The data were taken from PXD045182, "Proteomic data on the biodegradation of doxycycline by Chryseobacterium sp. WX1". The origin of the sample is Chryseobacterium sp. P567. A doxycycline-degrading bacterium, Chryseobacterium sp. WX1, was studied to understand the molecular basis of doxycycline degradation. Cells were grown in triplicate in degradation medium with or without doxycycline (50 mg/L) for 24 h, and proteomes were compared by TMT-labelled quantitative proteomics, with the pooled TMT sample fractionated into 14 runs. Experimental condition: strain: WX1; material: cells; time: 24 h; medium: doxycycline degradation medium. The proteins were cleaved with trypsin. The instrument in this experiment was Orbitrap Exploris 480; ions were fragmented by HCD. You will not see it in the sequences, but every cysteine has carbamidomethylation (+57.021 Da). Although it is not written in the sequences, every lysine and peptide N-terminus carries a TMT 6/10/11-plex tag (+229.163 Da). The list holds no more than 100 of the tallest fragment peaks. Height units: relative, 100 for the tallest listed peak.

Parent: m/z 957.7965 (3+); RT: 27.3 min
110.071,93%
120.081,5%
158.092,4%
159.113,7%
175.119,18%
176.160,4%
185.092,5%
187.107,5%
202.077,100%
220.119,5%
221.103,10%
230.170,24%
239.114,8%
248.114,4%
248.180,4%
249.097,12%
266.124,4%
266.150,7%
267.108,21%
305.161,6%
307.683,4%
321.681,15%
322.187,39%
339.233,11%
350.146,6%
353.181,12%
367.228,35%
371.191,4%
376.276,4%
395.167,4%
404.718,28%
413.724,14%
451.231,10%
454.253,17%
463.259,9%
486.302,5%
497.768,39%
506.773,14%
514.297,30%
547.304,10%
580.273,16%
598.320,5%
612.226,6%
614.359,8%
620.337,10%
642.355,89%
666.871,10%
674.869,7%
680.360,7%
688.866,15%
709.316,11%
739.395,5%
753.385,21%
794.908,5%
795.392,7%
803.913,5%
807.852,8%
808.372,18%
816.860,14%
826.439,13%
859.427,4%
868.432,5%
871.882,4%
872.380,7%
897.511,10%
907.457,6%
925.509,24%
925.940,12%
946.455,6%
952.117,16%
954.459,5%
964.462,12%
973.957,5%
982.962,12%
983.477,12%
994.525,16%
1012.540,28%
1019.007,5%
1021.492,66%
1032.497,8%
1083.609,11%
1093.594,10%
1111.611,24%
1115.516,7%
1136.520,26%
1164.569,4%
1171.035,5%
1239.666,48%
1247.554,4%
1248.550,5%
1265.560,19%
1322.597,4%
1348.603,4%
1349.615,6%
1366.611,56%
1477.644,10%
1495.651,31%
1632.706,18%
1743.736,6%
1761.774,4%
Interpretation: HFQPSVSVQHETEDGGVVEEEFR (very strong, 99%)
Theoretical neutral mass: 2870.3674 Da; Precursor mass error: +0.1 ppm; Matched intensity: 83%; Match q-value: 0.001; Protein: Type VI secretion system contractile sheath small subunit (EU348_16565, A0A411DQP1); Position in protein: 96-118; Order not shown by the fragments: P4-S5
Matched peaks: y1 = 175.12, y2 = 322.19, y3 = 451.23, y4 = 580.27, y5 = 709.32, y7 = 907.46, y9 = 1021.49, y10 = 1136.52, y11 = 1265.56, y12 = 1366.61, y13 = 1495.65, y14 = 1632.71, y14++ = 816.86, y20++ = 1115.52, b1 = 367.23, b2 = 514.30, b3 = 642.36, b3++ = 321.68, b5 = 826.44, b5++ = 413.72, b6 = 925.51, b6++ = 463.26, b7 = 1012.54, b7++ = 506.77, b8 = 1111.61, b9 = 1239.67, b9++ = 620.34, b10++ = 688.87, b11++ = 753.39, b12++ = 803.91, b13++ = 868.43, b14++ = 925.94, b15++ = 954.46, b16++ = 982.96, b17++ = 1032.50, y1-NH3 = 158.09, y2-NH3 = 305.16, y8-H2O = 946.46, y11-H2O = 1247.55, y12-H2O = 1348.60, y13-H2O = 1477.64, y14-H2O++ = 807.85, y15-NH3 = 1743.74, y15-H2O++ = 871.88, y15-NH3++ = 872.38, y21-NH3++ = 1171.04, b5-H2O++ = 404.72, b6-H2O++ = 454.25, b7-H2O = 994.53, b7-H2O++ = 497.77, b8-H2O = 1093.59, b8-H2O++ = 547.30, b10-NH3++ = 680.36, b12-H2O++ = 794.91, b12-NH3++ = 795.39, b13-H2O++ = 859.43, a1 = 339.23, a2 = 486.30, a3 = 614.36, a6 = 897.51, a8 = 1083.61, p-NH3+++ = 952.12, internal SV-CO = 159.11, internal PS = 185.09, internal SV = 187.11, internal HE-CO = 239.11, internal HE-H2O = 249.10, internal QH = 266.12, internal HE = 267.11, internal PSVS = 371.19, internal QHE = 395.17, internal PSVSVQ = 598.32, Imm-H = 110.07, Imm-F = 120.08, cleaved tag = 230.17, y11-H2O isotope = 1248.55, y12-H2O isotope = 1349.62